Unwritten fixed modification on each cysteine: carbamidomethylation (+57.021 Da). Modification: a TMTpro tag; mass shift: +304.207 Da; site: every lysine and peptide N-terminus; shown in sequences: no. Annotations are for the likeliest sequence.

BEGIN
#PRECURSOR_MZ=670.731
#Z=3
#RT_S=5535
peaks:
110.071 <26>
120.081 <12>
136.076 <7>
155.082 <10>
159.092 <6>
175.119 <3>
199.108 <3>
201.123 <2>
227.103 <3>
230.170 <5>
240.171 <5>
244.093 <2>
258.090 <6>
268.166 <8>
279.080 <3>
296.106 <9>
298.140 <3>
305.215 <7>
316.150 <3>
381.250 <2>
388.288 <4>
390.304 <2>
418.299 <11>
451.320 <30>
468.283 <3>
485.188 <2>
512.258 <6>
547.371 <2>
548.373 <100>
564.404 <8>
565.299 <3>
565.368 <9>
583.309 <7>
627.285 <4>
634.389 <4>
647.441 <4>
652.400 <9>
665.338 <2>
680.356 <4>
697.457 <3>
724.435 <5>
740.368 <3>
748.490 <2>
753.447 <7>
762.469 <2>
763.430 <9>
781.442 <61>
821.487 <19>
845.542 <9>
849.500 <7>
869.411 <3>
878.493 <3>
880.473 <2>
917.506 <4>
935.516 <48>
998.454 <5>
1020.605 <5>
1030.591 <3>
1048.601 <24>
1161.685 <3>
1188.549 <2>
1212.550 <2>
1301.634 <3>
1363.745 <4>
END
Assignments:
y1 +K 451.320
y2 +P 548.373
y3 +V 647.441
y4 +D 762.469
y5 +S 849.500
b1 +L 418.299
b2 +F 565.368
b3 +S 652.400
b4 +E 781.442
b5 +P 878.493
b6 +G 935.516
b7 +L 1048.601
b8 +L 1161.685
b10 +SD 1363.745
b3-18 634.389
b4-18 763.430
b6-18 917.506
b7-18 1030.591
a1 390.304
a4 753.447
a7 1020.605
internal PG 155.082
internal EP-28 199.108
internal LS 201.123
internal EP 227.103
internal PGL 268.166
internal LSD-18 298.140
internal LSD 316.150
internal PGLL 381.250
internal PGLLS 468.283
internal PGLLSD 583.309
immonium F 120.081
whole tag 305.215
Ranking:
* LFSEPGLLSDVPK (confident)
Calculated mass: 2009.1694 Da | Cleavages seen: 12 of 12

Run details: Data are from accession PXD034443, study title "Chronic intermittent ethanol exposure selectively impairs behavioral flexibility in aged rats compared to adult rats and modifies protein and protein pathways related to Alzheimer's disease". Organism: Rattus norvegicus. Sample details: material: hippocampus; time: young adult (8 weeks old at start); tmt mix: ethanol gavage and water gavage rats; fraction: 10. The enzyme used for digestion was trypsin. Acquired on Q Exactive HF.